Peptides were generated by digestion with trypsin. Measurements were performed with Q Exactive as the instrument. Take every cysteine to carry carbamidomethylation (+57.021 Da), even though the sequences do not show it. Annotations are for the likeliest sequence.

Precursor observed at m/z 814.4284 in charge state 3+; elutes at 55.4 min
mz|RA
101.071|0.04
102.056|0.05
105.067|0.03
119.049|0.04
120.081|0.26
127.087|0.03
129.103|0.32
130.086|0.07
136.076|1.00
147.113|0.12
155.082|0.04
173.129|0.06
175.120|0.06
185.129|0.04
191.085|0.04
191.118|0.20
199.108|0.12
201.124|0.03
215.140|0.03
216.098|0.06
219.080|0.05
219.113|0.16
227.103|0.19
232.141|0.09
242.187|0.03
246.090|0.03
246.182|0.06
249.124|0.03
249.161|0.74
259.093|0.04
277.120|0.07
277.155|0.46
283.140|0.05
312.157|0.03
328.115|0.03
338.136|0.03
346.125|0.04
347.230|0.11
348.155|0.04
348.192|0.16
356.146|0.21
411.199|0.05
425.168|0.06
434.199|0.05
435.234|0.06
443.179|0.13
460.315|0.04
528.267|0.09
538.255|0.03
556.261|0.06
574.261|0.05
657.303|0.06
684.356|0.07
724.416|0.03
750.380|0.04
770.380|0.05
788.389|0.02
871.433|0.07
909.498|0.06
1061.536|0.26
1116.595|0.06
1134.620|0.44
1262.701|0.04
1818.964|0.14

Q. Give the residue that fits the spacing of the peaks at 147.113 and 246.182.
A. The spacing comes out at 99.069. That corresponds to valine (V), residue mass 99.068.

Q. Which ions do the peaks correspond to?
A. 147.113 (y1 +K) | 246.182 (y2 +V) | 347.230 (y3 +T) | 460.315 (y4 +I) | 1134.620 (y10) | 1262.701 (y11 +K) | 909.498 (y16^2) | 277.155 (b2 +YL) | 348.192 (b3 +A) | 129.103 (y1-H2O) | 130.086 (y1-NH3) | 1116.595 (y10-H2O) | 249.161 (a2) | 127.087 (internal PG-CO) | 155.082 (internal PG) | 173.129 (internal SL-CO) | 185.129 (internal LA) | 191.118 (internal AF-CO) | 199.108 (internal EP-CO) | 201.124 (internal SL) | 215.140 (internal TI) | 219.113 (internal AF) | 227.103 (internal EP) | 242.187 (internal LK) | 249.124 (internal FE-CO) | 259.093 (internal EE) | 277.120 (internal FE) | 283.140 (internal PGQ) | 328.115 (internal EES-H2O) | 338.136 (internal EPE-H2O) | 346.125 (internal EES) | 348.155 (internal AFE) | 356.146 (internal EPE) | 411.199 (internal PGQQ) | 443.179 (internal PEES) | 556.261 (internal PEESL) | 574.261 (internal PGQQY) | 684.356 (internal PEESLK) | 101.071 (imm(Q)) | 102.056 (imm(E)) | 120.081 (imm(F)) | 136.076 (imm(Y))

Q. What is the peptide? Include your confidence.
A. {"YLAFEPEESLKPGQQYTITVK": "confident"}

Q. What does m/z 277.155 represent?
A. mz=277.155; ion=b2; description=the first 2 residues (YL), charge 1+

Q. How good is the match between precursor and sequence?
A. We calculate m/z 814.4248, so the error is +4.4 ppm.

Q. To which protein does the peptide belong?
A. Alpha-2-macroglobulin domain-containing protein (HMPREF9195_01660, A0AA87NR55, Treponema medium), residues 194 to 214.